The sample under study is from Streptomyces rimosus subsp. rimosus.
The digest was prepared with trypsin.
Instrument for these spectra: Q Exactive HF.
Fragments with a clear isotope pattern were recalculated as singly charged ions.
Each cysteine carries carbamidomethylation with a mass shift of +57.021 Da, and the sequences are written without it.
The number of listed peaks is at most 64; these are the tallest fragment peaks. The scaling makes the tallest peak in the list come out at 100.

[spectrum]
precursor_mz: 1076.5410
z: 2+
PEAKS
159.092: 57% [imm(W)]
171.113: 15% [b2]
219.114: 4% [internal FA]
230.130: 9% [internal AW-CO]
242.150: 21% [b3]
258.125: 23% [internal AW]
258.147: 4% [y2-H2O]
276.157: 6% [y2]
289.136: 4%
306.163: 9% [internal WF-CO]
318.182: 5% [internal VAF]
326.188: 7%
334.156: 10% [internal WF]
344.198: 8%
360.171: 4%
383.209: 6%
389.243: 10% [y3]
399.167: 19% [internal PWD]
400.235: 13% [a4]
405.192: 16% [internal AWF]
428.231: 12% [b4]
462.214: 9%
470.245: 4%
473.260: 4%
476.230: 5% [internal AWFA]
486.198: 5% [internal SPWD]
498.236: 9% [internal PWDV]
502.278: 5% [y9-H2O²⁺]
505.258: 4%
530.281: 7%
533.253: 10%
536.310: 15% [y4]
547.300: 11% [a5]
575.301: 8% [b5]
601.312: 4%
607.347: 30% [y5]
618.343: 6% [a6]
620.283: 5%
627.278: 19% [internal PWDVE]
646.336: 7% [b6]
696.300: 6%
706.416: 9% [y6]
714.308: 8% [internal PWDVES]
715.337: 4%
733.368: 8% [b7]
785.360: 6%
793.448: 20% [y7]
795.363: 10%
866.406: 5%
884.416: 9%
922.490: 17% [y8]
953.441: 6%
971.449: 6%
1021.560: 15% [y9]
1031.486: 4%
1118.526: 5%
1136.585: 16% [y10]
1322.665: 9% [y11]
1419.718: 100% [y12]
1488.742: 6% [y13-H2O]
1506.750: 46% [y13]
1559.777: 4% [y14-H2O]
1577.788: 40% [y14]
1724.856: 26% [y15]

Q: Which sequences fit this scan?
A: GIAWFASPWDVESVAFLEK (prob. 99%)

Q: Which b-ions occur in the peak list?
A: b2, b3, b4, b5, b6 and b7.

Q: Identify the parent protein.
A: N,N'-diacetyllegionaminic acid synthase (legI, A0ABY3Z0E1), residues 107 to 125.

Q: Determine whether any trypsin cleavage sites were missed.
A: Count: 0.

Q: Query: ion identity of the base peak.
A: Identity of m/z 1419.718: y12 - the last 12 residues (PWDVESVAFLEK), charge 1+.